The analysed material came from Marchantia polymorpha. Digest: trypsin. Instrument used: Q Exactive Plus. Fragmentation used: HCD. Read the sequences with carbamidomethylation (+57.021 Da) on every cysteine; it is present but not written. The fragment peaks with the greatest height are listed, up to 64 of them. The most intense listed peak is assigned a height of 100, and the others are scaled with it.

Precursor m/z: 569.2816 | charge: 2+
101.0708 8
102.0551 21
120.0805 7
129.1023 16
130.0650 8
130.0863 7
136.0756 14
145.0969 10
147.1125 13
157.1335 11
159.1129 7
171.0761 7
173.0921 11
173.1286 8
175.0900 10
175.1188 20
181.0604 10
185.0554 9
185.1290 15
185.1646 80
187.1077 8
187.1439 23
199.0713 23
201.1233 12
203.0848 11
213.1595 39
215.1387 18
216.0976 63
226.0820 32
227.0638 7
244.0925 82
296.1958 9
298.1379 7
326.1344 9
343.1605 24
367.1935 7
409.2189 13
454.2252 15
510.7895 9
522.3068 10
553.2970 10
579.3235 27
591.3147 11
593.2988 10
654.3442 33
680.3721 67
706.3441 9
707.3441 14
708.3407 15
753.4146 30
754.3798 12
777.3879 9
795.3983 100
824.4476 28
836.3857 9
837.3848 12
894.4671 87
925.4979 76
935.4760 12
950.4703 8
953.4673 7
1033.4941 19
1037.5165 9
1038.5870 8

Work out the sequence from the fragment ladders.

The precursor's neutral mass is 1136.549 Da, given m/z 569.2816 and charge 2+.

From the C-terminus, the y series, with water plus one proton (19.018) as its origin:
y1 175.1188: +156.1010 = R
y3 409.2189: +234.1001 = a gap (could be A + Y, or F + S, or H + P, in either order)
y4 522.3068: +113.0879 = L/I
y5 579.3235: +57.0167 = G
y6 680.3721: +101.0486 = T
y7 795.3983: +115.0262 = D
y8 894.4671: +99.0688 = V
Last y ion to whole peptide (MH+): 243.09 = a gap (could be D + Q, or E + N, or G + W, in either order)

b series, read from the N-terminus, starting from a proton (1.007):
b2 244.0925: +243.0852 = a gap (could be D + Q, or E + N, or G + W, in either order)
b3 343.1605: +99.0680 = V

The steps fix (243.0852 Da)VDTGL(234.1001 Da)R, where a mass stands for residues that they leave open. Any L could be I.

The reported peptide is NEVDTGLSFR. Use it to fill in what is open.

243.0852 Da is NE, whose residues add up to 243.086.
234.1001 Da is SF, whose residues add up to 234.100.
The whole peptide comes to 1136.546 Da, against 1136.549 measured.

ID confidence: secure
Ions assigned: 102.0551 is imm E | 120.0805 is imm F | 173.1286 is int. LS-CO | 175.1188 is y1 | 201.1233 is int. LS | 216.0976 is a2 | 226.0820 is b2-H2O | 227.0638 is b2-NH3 | 244.0925 is b2 | 326.1344 is b3-NH3 | 343.1605 is b3 | 409.2189 is y3 | 522.3068 is y4 | 579.3235 is y5 | 680.3721 is y6 | 777.3879 is y7-H2O | 795.3983 is y7 | 894.4671 is y8
Likely co-fragmented peptide: VLTAVTVSGYK (2+, m/z 569.33): 147.1125 is y1 | 213.1595 is b2 | 553.2970 is y5 | 654.3442 is y6 | 753.4146 is y7 | 824.4476 is y8 | 925.4979 is y9 | 1038.5870 is y10